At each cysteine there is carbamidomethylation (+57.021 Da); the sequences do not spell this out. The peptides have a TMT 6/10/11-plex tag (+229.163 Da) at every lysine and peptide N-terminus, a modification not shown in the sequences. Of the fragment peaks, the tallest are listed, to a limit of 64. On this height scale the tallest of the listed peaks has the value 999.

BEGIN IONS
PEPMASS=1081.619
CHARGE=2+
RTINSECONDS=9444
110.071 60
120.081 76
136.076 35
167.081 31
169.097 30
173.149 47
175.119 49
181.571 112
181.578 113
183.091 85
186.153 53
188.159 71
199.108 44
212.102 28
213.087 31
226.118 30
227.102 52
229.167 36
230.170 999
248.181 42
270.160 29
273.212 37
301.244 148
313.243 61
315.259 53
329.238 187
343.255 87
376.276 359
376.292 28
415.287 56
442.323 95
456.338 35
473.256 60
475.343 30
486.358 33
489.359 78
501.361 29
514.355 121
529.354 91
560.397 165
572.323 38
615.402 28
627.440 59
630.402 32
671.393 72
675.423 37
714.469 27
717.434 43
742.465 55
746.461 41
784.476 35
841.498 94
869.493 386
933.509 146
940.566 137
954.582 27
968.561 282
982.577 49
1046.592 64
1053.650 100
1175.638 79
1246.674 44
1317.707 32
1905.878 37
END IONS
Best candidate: VLSTSTDLEAAVADALK
P(correct): 99%
Alternative assignments: none
Mods: only the fixed ones; Molecular formula: C89[13C]8H166N20[15N]2O32; Calculated mass: 2161.2248 Da; Cleavages seen: 15 of 16; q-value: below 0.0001; Protein match: CLIP-associating protein 1 (Clasp1, Q80TV8); Taxon: Mus musculus; Order not fixed by the main ion series: T6-D7
Peak annotations: cleaved tag 230.170; a1 301.244; b1 329.238; y1 376.276; b2 442.323; y2 489.359; a3 501.361; b3 529.354; y3 560.397; b4 630.402; y4 675.423; b5 717.434; y5 746.461; b7 933.509; b8 1046.592; b9 1175.638; b10 1246.674; b11 1317.707

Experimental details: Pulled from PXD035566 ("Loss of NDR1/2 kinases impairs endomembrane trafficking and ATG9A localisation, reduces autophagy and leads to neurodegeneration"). The sample originates from Mus musculus. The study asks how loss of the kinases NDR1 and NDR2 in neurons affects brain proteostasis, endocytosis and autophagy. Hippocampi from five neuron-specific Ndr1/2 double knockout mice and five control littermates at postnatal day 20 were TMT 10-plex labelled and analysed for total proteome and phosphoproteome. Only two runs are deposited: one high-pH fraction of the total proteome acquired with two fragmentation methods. Sample conditions: strain: C57BL/6J background; material: hippocampus; time: postnatal day 20; extract: total proteome (phospho-enrichment flow-through), high-pH reversed-phase fraction; tmt mix: 5 control and 5 Ndr1/2 double knockout hippocampi; fraction: high-pH fraction 4. The digestion used trypsin. The peptide ions were fragmented by HCD; the mass spectrometer was Orbitrap Eclipse.